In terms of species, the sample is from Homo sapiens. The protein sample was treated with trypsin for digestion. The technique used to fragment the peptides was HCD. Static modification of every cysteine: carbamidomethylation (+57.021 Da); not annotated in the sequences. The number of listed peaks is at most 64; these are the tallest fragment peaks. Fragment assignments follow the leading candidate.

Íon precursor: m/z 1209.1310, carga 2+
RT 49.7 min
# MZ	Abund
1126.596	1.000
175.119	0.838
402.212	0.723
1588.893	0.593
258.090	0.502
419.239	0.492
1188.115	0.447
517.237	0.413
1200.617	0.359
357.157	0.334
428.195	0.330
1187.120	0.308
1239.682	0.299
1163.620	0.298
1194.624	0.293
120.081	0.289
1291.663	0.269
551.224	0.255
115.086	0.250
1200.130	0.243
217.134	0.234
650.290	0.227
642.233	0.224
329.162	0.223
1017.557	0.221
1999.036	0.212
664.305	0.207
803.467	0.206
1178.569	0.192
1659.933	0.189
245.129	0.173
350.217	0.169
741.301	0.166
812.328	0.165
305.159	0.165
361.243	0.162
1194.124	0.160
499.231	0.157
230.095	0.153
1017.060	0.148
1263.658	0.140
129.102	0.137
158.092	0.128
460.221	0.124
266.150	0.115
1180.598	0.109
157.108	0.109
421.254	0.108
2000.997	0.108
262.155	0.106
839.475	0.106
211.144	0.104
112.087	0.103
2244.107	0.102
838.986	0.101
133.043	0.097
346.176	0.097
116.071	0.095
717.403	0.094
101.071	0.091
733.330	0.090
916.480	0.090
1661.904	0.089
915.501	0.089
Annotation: y1 +R = 175.119, y3 +PF = 419.239, y6 +GLQ = 717.403, y8 +PT = 915.501, y11 +PGG = 1126.596, y12 +L = 1239.682, y15^2+ +PLR = 803.467, y16^2+ +A = 838.986, y19^2+ +PCV = 1017.060, b5 = 642.233, b6 +V = 741.301, b7 +A = 812.328, b10 +PLR = 1178.569, b11 +L = 1291.663, b19 = 1999.036, y1-H2O = 157.108, y1-NH3 = 158.092, y2-NH3 = 305.159, y3-NH3 = 402.212, y15-NH3 = 1588.893, y16-NH3 = 1659.933, a3 = 357.157, a11 = 1263.658, precursor-H2O^2+ = 1200.130, precursor-NH3^2+ = 1200.617, internal-PL = 211.144, internal-PF-CO = 217.134, internal-PC-CO = 230.095, internal-PF = 245.129, internal-PC = 258.090, internal-PCVA = 428.195, imm Q = 101.071, imm R-NH3 = 112.087, imm F = 120.081, imm C(cam) = 133.043, y19^2+ M+1 = 1017.557
Suggested sequence: [Gln->pyro-Glu]-QWSPCVAPLRLPGGPTGLQPFR (strong, 90%)
Molecular formula: C111H169N31O28S; Mass error: +0.0 ppm; Cleavages seen: 10 of 21; Protein match: Kelch repeat and BTB domain-containing protein 11 (KBTBD11, O94819); Protein's organism: Homo sapiens; Measured neutral mass: 2416.247 Da; Order not fixed by the main ion series: Q1-S3, P4-C5, P8-R10, P12-G14, P15-T16, G17-Q19, P20-F21